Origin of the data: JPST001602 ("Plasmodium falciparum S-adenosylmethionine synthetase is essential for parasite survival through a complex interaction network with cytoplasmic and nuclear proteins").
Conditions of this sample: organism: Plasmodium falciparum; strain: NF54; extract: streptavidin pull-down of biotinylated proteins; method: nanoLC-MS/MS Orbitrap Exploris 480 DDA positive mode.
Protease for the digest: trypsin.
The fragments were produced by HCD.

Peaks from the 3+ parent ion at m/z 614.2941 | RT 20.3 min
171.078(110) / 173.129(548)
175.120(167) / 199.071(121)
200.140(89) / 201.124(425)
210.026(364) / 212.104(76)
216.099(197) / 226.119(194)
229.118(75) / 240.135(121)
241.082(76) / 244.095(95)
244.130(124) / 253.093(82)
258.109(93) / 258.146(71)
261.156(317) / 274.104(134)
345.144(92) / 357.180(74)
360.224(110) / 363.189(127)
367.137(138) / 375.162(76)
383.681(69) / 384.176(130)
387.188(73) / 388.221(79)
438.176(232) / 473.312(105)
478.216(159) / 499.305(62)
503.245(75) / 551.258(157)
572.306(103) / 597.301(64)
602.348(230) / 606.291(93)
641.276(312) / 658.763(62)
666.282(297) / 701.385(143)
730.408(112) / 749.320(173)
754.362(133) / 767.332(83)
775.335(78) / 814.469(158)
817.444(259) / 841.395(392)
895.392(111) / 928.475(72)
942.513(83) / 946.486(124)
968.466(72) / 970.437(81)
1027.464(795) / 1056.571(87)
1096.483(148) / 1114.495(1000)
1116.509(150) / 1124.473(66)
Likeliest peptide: DNHALDTQESQELVNK [99%]
Modified residues: none
Precursor mass error: +0.3 ppm
Explained intensity: 26%
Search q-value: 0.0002
Measured neutral mass: 1839.860 Da
Residues the ladder does not order: D1-H3, N15-K16
Interpreted peaks: 244.130 (y2-NH3), 261.156 (y2), 345.144 (DTQ internal), 360.224 (y3), 367.137 (b3), 375.162 (b7-H2O²⁺), 438.176 (b4), 473.312 (y4), 551.258 (b5), 602.348 (y5), 666.282 (b6), 730.408 (y6), 749.320 (b7-H2O), 767.332 (b7), 817.444 (y7), 895.392 (b8), 928.475 (y8-H2O), 946.486 (y8)